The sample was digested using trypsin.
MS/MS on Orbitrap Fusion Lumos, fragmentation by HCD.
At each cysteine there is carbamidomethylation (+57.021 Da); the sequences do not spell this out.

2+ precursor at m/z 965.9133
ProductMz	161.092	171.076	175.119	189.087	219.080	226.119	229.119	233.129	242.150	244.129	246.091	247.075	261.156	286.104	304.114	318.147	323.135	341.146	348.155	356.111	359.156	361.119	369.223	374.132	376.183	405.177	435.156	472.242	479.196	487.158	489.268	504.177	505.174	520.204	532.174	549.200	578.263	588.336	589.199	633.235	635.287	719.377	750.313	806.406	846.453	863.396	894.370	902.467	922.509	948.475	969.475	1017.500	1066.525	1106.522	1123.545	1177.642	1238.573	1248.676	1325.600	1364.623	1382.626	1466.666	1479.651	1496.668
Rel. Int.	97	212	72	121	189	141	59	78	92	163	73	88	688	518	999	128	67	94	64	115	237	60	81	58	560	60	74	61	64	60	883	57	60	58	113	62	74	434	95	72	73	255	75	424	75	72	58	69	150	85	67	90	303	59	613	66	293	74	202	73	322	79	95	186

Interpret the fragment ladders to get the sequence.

Precursor record: m/z 965.9133 | charge 2+ | neutral mass 1929.812 Da.

y series (read from the C-terminus; start 19.018, water plus a proton):
y2 261.156: +242.138 = maybe E + L/I, or K + N; order not shown
y3 376.183: +115.027 = D
y4 489.268: +113.085 = L/I
y5 588.336: +99.068 = V
y6 719.377: +131.041 = M
y7 806.406: +87.029 = S
y8 969.475: +163.069 = Y
y9 1066.525: +97.050 = P
y10 1123.545: +57.020 = G
y11 1238.573: +115.028 = D
y12 1325.600: +87.027 = S
y13 1382.626: +57.026 = G
y14 1496.668: +114.042 = N
The whole peptide (MH+) lies 434.15 above the last y ion, matching an unresolved gap

b series, N-terminal end first, starting from the mass of a proton (1.007):
b2 189.087: +188.080 = maybe G + M, or S + T; order not shown
b3 304.114: +115.027 = D
b4 435.156: +131.042 = M
b5 549.200: +114.044 = N

That gives <gap 188.080>DMNGSDGPYSMVLD<gap 242.138>; these steps do not settle the rest. L is written for L/I.

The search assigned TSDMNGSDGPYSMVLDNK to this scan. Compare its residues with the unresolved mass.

The gap of 188.080 is TS, calculated 188.080.
The gap of 242.138 is NK, calculated 242.138.
Calculated mass 1929.808 Da; observed 1929.812 Da.

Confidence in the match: secure
Assignments:
m/z 161.092: a2
m/z 171.076: b2-18
m/z 189.087: b2
m/z 219.080: internal SM
m/z 229.119: internal LD
m/z 244.129: y2-17
m/z 246.091: internal MN
m/z 247.075: internal DM
m/z 261.156: y2
m/z 286.104: b3-18
m/z 304.114: b3
m/z 318.147: internal GPY
m/z 348.155: internal PYS
m/z 359.156: y3-17
m/z 361.119: internal DMN
m/z 374.132: internal NGSD
m/z 376.183: y3
m/z 405.177: internal GPYS
m/z 435.156: b4
m/z 472.242: y4-17
m/z 479.196: internal PYSM
m/z 489.268: y4
m/z 532.174: b5-17
m/z 549.200: b5
m/z 578.263: internal PYSMV
m/z 588.336: y5
m/z 589.199: b6-17
m/z 719.377: y6
m/z 806.406: y7
m/z 969.475: y8
m/z 1066.525: y9
m/z 1106.522: y10-17
m/z 1123.545: y10
m/z 1238.573: y11
m/z 1325.600: y12
m/z 1364.623: y13-18
m/z 1382.626: y13
m/z 1479.651: y14-17
m/z 1496.668: y14